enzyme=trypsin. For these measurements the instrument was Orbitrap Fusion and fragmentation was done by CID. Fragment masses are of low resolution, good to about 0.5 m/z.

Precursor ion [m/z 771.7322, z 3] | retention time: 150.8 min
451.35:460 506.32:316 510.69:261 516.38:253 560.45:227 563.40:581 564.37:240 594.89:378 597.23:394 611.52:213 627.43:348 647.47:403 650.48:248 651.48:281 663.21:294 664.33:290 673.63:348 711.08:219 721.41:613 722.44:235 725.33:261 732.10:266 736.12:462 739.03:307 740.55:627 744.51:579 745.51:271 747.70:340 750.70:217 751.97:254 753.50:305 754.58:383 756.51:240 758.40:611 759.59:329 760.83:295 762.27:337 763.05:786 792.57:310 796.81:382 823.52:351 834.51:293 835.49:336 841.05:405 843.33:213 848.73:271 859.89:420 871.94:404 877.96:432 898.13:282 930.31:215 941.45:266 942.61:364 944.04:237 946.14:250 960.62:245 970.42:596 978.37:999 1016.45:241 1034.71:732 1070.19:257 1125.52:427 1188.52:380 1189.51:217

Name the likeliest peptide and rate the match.
[TMTpro]-DDVESQFPAWISQFLAR - 99%

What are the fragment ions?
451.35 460 ?
506.32 316 y4
510.69 261 y8²⁺
516.38 253 ?
560.45 227 ?
563.40 581 ?
564.37 240 ?
594.89 378 y10²⁺
597.23 394 ?
611.52 213 ?
627.43 348 ?
647.47 403 b9²⁺
650.48 248 ?
651.48 281 ?
663.21 294 ?
664.33 290 ?
673.63 348 ?
711.08 219 ?
721.41 613 y6
722.44 235 y6 M+1
725.33 261 ?
732.10 266 ?
736.12 462 ?
739.03 307 ?
740.55 627 b10²⁺
744.51 579 ?
745.51 271 ?
747.70 340 ?
750.70 217 ?
751.97 254 ?
753.50 305 ?
754.58 383 ?
756.51 240 ?
758.40 611 ?
759.59 329 ?
760.83 295 ?
762.27 337 ?
763.05 786 ?
792.57 310 ?
796.81 382 b11²⁺
823.52 351 ?
834.51 293 y7
835.49 336 ?
841.05 405 ?
843.33 213 ?
848.73 271 ?
859.89 420 ?
871.94 404 ?
877.96 432 ?
898.13 282 ?
930.31 215 ?
941.45 266 ?
942.61 364 ?
944.04 237 ?
946.14 250 ?
960.62 245 ?
970.42 596 ?
978.37 999 b6 or b14²⁺
1016.45 241 ?
1034.71 732 b15²⁺
1070.19 257 b16²⁺
1125.52 427 b7
1188.52 380 y10
1189.51 217 y10 M+1

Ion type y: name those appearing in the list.
y4, y6, y7, y8 and y10.

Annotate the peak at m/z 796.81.
The peak at m/z 796.81 comes from b11²⁺, that is, the first 11 residues (DDVESQFPAWI), charge 2+.

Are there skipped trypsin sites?
No.